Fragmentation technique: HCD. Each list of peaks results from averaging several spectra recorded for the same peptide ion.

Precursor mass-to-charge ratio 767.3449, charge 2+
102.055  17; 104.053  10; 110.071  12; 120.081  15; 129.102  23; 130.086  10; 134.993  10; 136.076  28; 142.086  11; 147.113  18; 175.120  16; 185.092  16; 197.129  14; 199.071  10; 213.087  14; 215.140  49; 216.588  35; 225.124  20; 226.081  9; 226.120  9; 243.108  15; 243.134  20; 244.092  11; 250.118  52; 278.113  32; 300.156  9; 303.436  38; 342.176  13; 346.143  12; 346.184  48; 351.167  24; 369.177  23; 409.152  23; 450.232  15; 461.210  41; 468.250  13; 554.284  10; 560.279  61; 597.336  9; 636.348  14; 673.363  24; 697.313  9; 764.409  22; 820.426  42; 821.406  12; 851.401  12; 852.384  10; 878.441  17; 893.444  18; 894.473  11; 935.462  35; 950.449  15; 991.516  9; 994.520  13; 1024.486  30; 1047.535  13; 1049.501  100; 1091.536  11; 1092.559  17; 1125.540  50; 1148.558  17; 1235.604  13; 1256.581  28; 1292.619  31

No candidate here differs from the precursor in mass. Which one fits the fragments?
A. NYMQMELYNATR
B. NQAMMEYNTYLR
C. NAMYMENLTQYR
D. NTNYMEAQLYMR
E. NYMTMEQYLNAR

Selected: E, NYMTMEQYLNAR. Count of matched b and y ions: 5 for A, 2 for B, 1 for C, 1 for D and 9 for E.

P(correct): 99%
Matched peaks: 102.055: imm(E) | 104.053: imm(M) | 136.076: imm(Y) | 175.120: y1 | 250.118: a2 | 278.113: b2 | 409.152: b3 | 636.348: y5 | 764.409: y6 | 893.444: y7 | 1024.486: y8 | 1125.540: y9 | 1256.581: y10